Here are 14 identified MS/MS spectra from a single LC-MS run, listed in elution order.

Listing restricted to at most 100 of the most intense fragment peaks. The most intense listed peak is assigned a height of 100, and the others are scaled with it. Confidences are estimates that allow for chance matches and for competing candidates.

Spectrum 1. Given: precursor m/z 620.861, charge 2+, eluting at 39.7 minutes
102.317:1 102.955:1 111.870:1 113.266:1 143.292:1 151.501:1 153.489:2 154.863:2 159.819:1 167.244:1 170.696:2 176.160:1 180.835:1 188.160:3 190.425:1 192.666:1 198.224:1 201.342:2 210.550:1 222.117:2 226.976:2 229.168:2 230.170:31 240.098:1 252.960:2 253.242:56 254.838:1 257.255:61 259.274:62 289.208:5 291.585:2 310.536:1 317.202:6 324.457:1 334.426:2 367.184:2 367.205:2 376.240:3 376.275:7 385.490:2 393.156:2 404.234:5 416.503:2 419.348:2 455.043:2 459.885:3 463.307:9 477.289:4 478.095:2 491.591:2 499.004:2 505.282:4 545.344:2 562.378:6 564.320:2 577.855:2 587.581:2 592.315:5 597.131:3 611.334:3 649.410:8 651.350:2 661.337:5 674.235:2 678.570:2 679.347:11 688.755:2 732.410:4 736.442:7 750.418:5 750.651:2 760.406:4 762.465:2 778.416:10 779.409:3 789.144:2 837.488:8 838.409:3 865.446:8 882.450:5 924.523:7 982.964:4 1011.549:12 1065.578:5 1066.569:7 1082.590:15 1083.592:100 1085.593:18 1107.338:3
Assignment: [TMT6plex]-SSTSSVSK[TMT6plex] (prob. 99%)
Annotated peaks: 376.28 -> y1, 463.31 -> y2, 562.38 -> y3, 649.41 -> y4, 736.44 -> y5, 837.49 -> y6, 924.52 -> y7, 317.20 -> b1, 404.23 -> b2, 505.28 -> b3, 592.32 -> b4, 679.35 -> b5, 778.42 -> b6, 865.45 -> b7, 545.34 -> y3-17, 661.34 -> b5-18, 760.41 -> b6-18, 289.21 -> a1, 376.24 -> a2, 477.29 -> a3, 564.32 -> a4, 651.35 -> a5, 750.42 -> a6, 230.17 -> whole tag

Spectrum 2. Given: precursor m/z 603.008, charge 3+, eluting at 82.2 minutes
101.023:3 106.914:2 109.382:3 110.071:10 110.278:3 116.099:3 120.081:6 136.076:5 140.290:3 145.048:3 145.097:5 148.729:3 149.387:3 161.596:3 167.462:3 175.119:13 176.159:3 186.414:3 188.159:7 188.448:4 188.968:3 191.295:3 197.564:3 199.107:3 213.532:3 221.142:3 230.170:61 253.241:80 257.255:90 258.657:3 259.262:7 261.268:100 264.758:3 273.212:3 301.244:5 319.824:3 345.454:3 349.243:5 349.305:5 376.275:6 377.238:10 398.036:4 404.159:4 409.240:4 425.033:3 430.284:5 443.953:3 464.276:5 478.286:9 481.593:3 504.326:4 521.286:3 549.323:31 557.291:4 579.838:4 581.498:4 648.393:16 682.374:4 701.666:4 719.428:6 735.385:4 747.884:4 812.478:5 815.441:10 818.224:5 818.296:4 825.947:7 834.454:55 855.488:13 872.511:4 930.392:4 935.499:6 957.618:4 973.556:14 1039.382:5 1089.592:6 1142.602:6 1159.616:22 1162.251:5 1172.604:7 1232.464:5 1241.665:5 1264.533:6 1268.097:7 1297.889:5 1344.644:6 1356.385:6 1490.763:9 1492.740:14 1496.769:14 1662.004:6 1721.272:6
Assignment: [TMT6plex]-FTAVADTPENK[TMT6plex]R (prob. 99%)
Annotated peaks: 175.12 -> y1, 872.51 -> y5, 973.56 -> y6, 1159.62 -> y8, 377.24 -> b1, 478.29 -> b2, 549.32 -> b3, 648.39 -> b4, 719.43 -> b5, 834.45 -> b6, 935.50 -> b7, 855.49 -> y5-17, 1142.60 -> y8-17, 1241.67 -> y9-17, 349.24 -> a1, 120.08 -> F immonium, 230.17 -> whole tag

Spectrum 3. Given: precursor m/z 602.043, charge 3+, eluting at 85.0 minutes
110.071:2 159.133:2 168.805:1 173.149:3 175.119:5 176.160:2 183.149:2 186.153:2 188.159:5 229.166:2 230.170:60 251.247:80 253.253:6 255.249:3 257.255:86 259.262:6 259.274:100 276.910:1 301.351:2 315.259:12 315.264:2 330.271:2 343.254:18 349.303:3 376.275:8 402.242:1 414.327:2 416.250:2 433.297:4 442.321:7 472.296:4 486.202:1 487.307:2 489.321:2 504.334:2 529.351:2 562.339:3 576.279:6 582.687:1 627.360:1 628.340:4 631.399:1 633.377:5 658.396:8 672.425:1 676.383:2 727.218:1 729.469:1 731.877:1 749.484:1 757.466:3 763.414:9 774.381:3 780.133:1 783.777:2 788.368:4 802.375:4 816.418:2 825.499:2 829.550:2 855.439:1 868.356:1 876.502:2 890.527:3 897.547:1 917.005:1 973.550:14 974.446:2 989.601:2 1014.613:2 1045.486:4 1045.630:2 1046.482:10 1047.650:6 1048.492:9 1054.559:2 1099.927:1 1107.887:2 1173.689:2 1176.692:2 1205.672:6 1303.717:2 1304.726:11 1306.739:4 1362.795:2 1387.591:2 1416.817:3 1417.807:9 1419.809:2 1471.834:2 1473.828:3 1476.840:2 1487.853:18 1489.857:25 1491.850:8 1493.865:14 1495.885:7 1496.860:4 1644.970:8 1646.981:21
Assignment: [TMT6plex]-LVSEVGK[TMT6plex]EQK[TMT6plex] (prob. 90%)
Annotated peaks: 376.28 -> y1, 504.33 -> y2, 633.38 -> y3, 1047.65 -> y5, 1362.80 -> y8, 343.25 -> b1, 442.32 -> b2, 529.35 -> b3, 658.40 -> b4, 757.47 -> b5, 487.31 -> y2-17, 315.26 -> a1, 414.33 -> a2, 729.47 -> a5, 230.17 -> whole tag

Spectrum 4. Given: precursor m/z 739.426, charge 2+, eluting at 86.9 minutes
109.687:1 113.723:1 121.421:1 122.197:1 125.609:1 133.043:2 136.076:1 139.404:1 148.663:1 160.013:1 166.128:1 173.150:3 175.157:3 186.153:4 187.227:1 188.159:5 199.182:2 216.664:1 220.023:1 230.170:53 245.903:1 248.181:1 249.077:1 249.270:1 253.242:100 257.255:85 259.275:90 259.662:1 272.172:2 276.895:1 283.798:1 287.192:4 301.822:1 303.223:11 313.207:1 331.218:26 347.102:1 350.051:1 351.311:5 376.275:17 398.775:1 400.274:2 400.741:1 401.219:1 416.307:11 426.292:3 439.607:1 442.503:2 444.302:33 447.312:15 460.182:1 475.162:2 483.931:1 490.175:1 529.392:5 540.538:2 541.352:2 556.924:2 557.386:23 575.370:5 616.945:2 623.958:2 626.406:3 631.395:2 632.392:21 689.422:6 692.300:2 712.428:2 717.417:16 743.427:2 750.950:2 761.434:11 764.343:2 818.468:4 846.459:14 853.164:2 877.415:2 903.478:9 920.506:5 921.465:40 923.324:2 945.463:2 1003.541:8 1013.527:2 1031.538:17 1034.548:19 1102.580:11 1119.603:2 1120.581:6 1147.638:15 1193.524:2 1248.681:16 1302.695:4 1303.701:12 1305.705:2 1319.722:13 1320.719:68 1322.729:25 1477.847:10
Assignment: [TMT6plex]-TLIC[Carbamidomethyl]EGQAK[TMT6plex] (prob. 99%)
Annotated peaks: 376.28 -> y1, 447.31 -> y2, 575.37 -> y3, 632.39 -> y4, 761.43 -> y5, 921.47 -> y6, 1034.55 -> y7, 1147.64 -> y8, 331.22 -> b1, 444.30 -> b2, 557.39 -> b3, 717.42 -> b4, 846.46 -> b5, 903.48 -> b6, 1031.54 -> b7, 1102.58 -> b8, 743.43 -> y5-18, 426.29 -> b2-18, 1013.53 -> b7-18, 303.22 -> a1, 416.31 -> a2, 529.39 -> a3, 689.42 -> a4, 818.47 -> a5, 1003.54 -> a7, 1477.85 -> precursor, 347.10 -> internal C[Carbamidomethyl]EG, 460.18 -> internal IC[Carbamidomethyl]EG, 475.16 -> internal C[Carbamidomethyl]EGQ, 133.04 -> C(cam) immonium, 230.17 -> whole tag

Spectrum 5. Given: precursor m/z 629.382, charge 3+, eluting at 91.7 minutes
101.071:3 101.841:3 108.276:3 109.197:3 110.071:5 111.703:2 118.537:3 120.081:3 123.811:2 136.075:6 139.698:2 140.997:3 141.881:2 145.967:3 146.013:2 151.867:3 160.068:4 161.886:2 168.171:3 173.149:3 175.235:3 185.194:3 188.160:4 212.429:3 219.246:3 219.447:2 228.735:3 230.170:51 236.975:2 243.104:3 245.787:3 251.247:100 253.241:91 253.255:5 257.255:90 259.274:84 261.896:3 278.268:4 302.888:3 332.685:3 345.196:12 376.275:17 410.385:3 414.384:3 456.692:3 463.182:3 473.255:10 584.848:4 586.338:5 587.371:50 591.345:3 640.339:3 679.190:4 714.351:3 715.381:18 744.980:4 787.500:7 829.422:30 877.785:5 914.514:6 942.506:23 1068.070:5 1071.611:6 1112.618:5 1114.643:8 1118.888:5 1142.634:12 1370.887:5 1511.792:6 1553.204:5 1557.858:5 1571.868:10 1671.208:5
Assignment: [TMT6plex]-DQLENIK[TMT6plex]PNK[TMT6plex] (prob. 99%)
Annotated peaks: 376.28 -> y1, 587.37 -> y3, 345.20 -> b1, 473.26 -> b2, 586.34 -> b3, 715.38 -> b4, 829.42 -> b5, 942.51 -> b6, 914.51 -> a6, 101.07 -> Q immonium, 230.17 -> whole tag

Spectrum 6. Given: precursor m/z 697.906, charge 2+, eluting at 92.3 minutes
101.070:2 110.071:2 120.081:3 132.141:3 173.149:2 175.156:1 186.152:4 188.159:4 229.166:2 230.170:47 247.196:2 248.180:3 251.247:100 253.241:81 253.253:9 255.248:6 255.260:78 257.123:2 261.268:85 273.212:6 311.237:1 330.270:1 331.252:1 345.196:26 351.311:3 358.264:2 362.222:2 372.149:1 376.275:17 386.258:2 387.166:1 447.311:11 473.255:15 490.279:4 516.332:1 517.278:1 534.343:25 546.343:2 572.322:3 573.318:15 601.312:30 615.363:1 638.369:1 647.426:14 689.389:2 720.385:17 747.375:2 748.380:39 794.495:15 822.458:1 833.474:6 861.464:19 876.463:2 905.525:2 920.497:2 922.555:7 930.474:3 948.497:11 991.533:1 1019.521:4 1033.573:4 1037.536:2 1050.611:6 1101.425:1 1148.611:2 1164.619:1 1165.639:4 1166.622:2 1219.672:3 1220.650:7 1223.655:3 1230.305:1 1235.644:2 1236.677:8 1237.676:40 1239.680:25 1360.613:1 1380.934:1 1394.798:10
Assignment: [TMT6plex]-DQQFISAK[TMT6plex] (prob. 99%)
Annotated peaks: 376.28 -> y1, 447.31 -> y2, 534.34 -> y3, 647.43 -> y4, 794.50 -> y5, 922.56 -> y6, 1050.61 -> y7, 345.20 -> b1, 473.26 -> b2, 601.31 -> b3, 748.38 -> b4, 861.46 -> b5, 948.50 -> b6, 358.26 -> y1-18, 516.33 -> y3-18, 905.53 -> y6-17, 573.32 -> a3, 720.39 -> a4, 833.47 -> a5, 920.50 -> a6, 689.39 -> precursor-17^2+, 1394.80 -> precursor, 517.28 -> internal QQFI, 101.07 -> Q immonium, 120.08 -> F immonium, 230.17 -> whole tag

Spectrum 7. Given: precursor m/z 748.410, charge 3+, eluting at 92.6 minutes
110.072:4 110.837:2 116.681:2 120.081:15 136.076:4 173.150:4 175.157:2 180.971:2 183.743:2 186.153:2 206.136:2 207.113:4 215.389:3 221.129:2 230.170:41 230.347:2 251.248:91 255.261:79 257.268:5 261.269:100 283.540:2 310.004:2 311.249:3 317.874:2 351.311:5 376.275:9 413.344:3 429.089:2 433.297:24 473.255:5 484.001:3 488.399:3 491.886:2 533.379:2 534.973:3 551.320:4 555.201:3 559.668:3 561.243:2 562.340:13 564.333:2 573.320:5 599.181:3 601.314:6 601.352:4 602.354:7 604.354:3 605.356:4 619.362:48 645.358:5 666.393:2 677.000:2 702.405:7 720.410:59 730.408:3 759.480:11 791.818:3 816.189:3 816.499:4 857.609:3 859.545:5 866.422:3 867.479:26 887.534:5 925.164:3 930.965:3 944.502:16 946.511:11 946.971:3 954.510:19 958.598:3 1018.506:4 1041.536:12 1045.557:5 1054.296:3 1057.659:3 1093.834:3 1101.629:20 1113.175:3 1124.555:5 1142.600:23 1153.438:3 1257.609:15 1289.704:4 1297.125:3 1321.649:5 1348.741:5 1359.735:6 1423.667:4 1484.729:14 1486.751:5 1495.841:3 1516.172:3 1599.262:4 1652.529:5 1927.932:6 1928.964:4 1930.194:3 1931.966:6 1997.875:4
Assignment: [TMT6plex]-GK[TMT6plex]DGAVDTSSFTGEGK[TMT6plex] (prob. 99%)
Annotated peaks: 376.28 -> y1, 433.30 -> y2, 562.34 -> y3, 619.36 -> y4, 720.41 -> y5, 867.48 -> y6, 954.51 -> y7, 1041.54 -> y8, 1142.60 -> y9, 1257.61 -> y10, 1484.73 -> y13, 759.48 -> b3, 816.50 -> b4, 887.53 -> b5, 1101.63 -> b7, 551.32 -> b7^2+, 1289.70 -> b9, 645.36 -> b9^2+, 601.35 -> y4-18, 702.41 -> y5-18, 859.55 -> a5, 120.08 -> F immonium, 230.17 -> whole tag

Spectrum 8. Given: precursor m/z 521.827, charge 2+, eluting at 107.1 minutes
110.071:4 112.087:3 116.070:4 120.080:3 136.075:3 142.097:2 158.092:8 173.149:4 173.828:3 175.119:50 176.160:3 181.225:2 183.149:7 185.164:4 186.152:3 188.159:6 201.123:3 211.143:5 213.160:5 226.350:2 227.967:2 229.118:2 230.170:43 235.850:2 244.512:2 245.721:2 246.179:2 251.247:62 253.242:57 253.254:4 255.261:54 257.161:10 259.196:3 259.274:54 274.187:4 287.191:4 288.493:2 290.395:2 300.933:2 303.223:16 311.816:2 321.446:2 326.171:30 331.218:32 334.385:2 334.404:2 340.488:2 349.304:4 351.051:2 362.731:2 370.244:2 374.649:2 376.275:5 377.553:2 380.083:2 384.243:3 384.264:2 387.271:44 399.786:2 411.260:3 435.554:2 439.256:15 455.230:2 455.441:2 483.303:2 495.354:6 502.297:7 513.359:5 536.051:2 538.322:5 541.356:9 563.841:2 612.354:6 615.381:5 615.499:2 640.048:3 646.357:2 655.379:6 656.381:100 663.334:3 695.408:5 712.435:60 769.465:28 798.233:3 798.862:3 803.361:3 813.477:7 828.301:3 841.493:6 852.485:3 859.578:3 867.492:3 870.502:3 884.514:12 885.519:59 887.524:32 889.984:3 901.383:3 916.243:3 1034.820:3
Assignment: [TMT6plex]-TPIDLVR (prob. 98%)
Annotated peaks: 175.12 -> y1, 274.19 -> y2, 387.27 -> y3, 502.30 -> y4, 615.38 -> y5, 712.44 -> y6, 331.22 -> b1, 541.36 -> b3, 656.38 -> b4, 769.47 -> b5, 158.09 -> y1-17, 257.16 -> y2-17, 370.24 -> y3-17, 695.41 -> y6-17, 303.22 -> a1, 513.36 -> a3, 326.17 -> internal PID, 439.26 -> internal PIDL, 538.32 -> internal PIDLV, 112.09 -> R-17 immonium, 230.17 -> whole tag

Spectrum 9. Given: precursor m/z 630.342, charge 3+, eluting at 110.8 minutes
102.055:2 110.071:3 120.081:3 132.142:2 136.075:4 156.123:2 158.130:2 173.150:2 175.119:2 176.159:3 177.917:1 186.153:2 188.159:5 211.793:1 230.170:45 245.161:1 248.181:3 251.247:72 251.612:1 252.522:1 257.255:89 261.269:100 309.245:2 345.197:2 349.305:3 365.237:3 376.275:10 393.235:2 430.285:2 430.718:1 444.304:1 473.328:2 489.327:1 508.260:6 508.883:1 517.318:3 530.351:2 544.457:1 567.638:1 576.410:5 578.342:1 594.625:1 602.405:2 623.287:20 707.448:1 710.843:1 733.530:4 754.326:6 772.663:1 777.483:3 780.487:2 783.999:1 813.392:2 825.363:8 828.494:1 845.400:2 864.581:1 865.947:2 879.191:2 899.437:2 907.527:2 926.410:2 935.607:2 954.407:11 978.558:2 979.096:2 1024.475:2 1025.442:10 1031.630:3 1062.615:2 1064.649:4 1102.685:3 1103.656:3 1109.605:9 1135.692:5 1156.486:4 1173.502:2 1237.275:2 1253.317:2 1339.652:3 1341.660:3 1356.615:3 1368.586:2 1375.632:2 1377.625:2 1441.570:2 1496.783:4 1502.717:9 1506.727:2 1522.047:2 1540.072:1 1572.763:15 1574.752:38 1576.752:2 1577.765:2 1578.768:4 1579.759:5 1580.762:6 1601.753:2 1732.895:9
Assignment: [TMT6plex]-YDDMAEAMK[TMT6plex]K[TMT6plex] (prob. 99%)
Annotated peaks: 376.28 -> y1, 733.53 -> y2, 864.58 -> y3, 935.61 -> y4, 1064.65 -> y5, 1135.69 -> y6, 1496.78 -> y9, 393.24 -> b1, 508.26 -> b2, 623.29 -> b3, 754.33 -> b4, 825.36 -> b5, 954.41 -> b6, 1025.44 -> b7, 1156.49 -> b8, 365.24 -> a1, 926.41 -> a6, 102.06 -> E immonium, 136.08 -> Y immonium, 230.17 -> whole tag

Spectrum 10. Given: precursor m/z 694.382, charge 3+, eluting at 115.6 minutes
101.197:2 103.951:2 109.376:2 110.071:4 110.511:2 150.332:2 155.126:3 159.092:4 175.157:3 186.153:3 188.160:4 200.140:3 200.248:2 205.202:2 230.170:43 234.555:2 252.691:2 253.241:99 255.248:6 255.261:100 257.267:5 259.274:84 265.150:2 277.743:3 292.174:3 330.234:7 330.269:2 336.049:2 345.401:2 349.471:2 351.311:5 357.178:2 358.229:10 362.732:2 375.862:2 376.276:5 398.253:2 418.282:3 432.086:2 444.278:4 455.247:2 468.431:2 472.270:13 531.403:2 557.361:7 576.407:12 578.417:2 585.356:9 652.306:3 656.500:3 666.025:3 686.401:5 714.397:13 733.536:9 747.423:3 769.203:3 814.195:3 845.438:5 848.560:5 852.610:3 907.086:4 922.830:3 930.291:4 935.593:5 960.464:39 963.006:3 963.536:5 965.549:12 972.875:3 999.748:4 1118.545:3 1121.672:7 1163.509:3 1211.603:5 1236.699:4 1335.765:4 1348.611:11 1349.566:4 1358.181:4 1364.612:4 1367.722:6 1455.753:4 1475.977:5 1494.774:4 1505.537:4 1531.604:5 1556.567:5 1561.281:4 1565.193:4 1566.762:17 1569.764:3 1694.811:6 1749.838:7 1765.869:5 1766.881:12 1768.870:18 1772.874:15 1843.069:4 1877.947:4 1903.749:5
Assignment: [TMT6plex]-QNLEMDWSDK[TMT6plex]K[TMT6plex] (prob. 99%)
Annotated peaks: 376.28 -> y1, 733.54 -> y2, 848.56 -> y3, 935.59 -> y4, 1121.67 -> y5, 1236.70 -> y6, 358.23 -> b1, 472.27 -> b2, 585.36 -> b3, 714.40 -> b4, 845.44 -> b5, 960.46 -> b6, 1348.61 -> b9, 455.25 -> b2-17, 330.23 -> a1, 444.28 -> a2, 557.36 -> a3, 686.40 -> a4, 357.18 -> internal NLE, 159.09 -> W immonium, 230.17 -> whole tag

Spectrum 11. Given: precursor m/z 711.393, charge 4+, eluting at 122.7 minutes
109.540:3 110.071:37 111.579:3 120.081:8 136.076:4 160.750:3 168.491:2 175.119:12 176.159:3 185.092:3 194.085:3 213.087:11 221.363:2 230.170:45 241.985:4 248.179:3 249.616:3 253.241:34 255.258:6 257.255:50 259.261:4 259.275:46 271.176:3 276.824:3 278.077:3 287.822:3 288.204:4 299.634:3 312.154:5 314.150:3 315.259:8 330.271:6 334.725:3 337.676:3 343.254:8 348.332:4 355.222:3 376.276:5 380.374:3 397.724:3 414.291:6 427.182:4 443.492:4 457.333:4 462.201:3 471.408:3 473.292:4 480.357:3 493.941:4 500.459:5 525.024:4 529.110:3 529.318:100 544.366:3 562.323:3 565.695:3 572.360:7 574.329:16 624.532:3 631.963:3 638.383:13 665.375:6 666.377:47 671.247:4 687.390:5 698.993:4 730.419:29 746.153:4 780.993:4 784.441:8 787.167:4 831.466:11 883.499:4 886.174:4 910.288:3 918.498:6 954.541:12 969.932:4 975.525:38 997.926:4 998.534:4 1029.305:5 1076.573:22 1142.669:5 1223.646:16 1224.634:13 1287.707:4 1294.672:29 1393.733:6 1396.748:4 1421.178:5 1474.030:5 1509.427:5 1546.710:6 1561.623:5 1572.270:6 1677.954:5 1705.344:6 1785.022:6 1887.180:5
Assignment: [TMT6plex]-LADHPDVDK[TMT6plex]VAFTGSTGVGQTLR (prob. 99%)
Annotated peaks: 175.12 -> y1, 288.20 -> y2, 574.33 -> y5, 730.42 -> y7, 831.47 -> y8, 918.50 -> y9, 975.53 -> y10, 1076.57 -> y11, 1223.65 -> y12, 1294.67 -> y13, 1393.73 -> y14, 343.25 -> b1, 414.29 -> b2, 529.32 -> b3, 666.38 -> b4, 271.18 -> y2-17, 315.26 -> a1, 638.38 -> a4, 185.09 -> internal PD-28, 213.09 -> internal PD, 312.15 -> internal PDV, 427.18 -> internal PDVD, 457.33 -> internal K[TMT6plex]V, 473.29 -> internal DK[TMT6plex], 572.36 -> internal VDK[TMT6plex], 687.39 -> internal DVDK[TMT6plex], 784.44 -> internal PDVDK[TMT6plex], 110.07 -> H immonium, 120.08 -> F immonium, 230.17 -> whole tag

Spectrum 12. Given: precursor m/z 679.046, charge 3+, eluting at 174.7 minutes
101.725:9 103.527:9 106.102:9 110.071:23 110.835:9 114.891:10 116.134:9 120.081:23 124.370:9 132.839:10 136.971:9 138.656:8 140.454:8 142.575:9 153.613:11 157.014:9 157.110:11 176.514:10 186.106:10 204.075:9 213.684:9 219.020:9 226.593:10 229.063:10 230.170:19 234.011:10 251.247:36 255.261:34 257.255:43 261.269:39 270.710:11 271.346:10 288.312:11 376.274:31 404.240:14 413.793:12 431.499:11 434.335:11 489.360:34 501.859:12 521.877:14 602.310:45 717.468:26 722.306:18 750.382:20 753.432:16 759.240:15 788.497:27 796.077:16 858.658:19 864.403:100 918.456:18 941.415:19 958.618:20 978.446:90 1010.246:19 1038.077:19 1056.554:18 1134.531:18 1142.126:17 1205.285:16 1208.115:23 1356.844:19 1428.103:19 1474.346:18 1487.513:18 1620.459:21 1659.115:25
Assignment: [TMT6plex]-SGGGGGFDNVGLADILK[TMT6plex] (prob. 99%)
Annotated peaks: 376.27 -> y1, 489.36 -> y2, 717.47 -> y4, 788.50 -> y5, 958.62 -> y7, 602.31 -> b6, 864.40 -> b8, 978.45 -> b9, 1134.53 -> b11, 120.08 -> F immonium, 230.17 -> whole tag

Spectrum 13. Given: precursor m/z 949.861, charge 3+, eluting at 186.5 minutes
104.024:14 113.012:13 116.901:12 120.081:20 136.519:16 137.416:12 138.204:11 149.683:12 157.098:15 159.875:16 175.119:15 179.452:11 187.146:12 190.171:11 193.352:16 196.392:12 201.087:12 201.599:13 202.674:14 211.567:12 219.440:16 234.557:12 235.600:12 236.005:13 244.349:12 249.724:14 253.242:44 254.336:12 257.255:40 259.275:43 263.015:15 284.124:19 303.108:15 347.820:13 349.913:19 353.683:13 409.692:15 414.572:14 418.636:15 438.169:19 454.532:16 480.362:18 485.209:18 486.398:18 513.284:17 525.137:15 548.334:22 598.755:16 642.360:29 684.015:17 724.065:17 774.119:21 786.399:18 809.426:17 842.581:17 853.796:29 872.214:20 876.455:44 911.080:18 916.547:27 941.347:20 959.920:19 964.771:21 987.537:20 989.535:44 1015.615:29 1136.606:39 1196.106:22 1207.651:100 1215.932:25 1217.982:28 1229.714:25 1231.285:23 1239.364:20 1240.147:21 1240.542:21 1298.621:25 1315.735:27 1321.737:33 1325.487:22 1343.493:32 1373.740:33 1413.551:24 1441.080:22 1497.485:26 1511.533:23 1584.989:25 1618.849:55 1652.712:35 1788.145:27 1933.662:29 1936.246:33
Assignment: [TMT6plex]-DVK[TMT6plex]DVVDSGPGLAFIAYPEGIAR (prob. 90%)
Annotated peaks: 175.12 -> y1, 642.36 -> y6, 876.46 -> y8, 989.54 -> y9, 1136.61 -> y10, 1207.65 -> y11, 1618.85 -> y16, 916.55 -> b4, 1015.62 -> b5, 1229.71 -> b7, 1373.74 -> b9, 284.12 -> internal PEG, 120.08 -> F immonium

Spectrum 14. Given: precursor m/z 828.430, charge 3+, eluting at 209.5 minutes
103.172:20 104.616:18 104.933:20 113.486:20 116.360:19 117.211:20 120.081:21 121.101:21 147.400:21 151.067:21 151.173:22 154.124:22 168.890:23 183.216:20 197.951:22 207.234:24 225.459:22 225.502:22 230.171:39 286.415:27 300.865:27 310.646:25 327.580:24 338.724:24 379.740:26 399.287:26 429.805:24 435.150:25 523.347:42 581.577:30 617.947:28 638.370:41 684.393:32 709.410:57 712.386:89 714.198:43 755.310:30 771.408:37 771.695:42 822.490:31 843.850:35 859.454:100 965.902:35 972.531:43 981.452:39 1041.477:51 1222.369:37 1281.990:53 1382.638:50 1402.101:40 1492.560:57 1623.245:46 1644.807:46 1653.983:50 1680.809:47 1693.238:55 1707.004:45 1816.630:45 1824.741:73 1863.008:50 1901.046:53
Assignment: [TMT6plex]-ATFYFLGGETEESLADFK[TMT6plex] (prob. 90%)
Annotated peaks: 523.35 -> y2, 638.37 -> y3, 709.41 -> y4, 822.49 -> y5, 712.39 -> b4, 859.45 -> b5, 972.53 -> b6, 684.39 -> a4, 120.08 -> F immonium, 230.17 -> whole tag

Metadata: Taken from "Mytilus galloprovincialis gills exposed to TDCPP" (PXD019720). The sample was obtained from Mytilus galloprovincialis. Sample details: run type: fraction series; material: gills; mixed conditions: control, solvent control (acetone) and TDCPP 10 µg/L at 7 and 28 days; extract: high pH reversed-phase peptide fraction; fraction: fraction 5. The enzyme used for digestion was trypsin. Analysis was carried out on LTQ Orbitrap Elite.